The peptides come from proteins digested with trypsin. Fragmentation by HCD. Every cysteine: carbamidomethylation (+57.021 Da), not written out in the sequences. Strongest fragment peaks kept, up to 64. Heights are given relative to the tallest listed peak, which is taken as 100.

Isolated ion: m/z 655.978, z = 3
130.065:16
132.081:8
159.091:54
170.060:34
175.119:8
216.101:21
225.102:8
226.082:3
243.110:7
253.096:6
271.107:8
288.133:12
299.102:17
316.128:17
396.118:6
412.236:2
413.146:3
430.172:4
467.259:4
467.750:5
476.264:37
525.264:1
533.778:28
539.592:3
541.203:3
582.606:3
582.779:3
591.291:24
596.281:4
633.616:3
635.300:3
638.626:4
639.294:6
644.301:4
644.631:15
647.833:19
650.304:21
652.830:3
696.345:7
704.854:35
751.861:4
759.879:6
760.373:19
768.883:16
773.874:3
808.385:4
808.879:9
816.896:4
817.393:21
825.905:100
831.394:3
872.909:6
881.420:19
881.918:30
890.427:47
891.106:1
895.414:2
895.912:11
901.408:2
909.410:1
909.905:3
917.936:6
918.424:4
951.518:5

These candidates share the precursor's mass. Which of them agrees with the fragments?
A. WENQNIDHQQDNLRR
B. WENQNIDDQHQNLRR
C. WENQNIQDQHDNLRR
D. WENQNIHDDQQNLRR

Option: B; peptide: WENQNIDDQHQNLRR. Matches among the b and y ions: 10 for A, 13 for B, 9 for C and 9 for D.

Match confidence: firm
Matched peaks: [(825.905, "y13++"), (159.091, "immonium W"), (890.427, "y14++"), (476.264, "y7++"), (704.854, "y11++"), (881.918, "y14-NH3++"), (533.778, "y8++"), (591.291, "y9++"), (650.304, "precursor-NH3+++"), (817.393, "y13-NH3++"), (881.420, "y14-H2O++"), (647.833, "y10++"), (760.373, "y12-NH3++"), (316.128, "b2"), (768.883, "y12++"), (288.133, "a2"), (175.119, "y1"), (243.110, "internal NQ"), (696.345, "y11-NH3++"), (759.879, "y12-H2O++"), (951.518, "y7"), (467.750, "y7-NH3++"), (430.172, "b3"), (816.896, "y13-H2O++"), (413.146, "b3-NH3"), (582.779, "y9-NH3++"), (541.203, "b4-NH3"), (412.236, "y6++"), (525.264, "y8-NH3++")]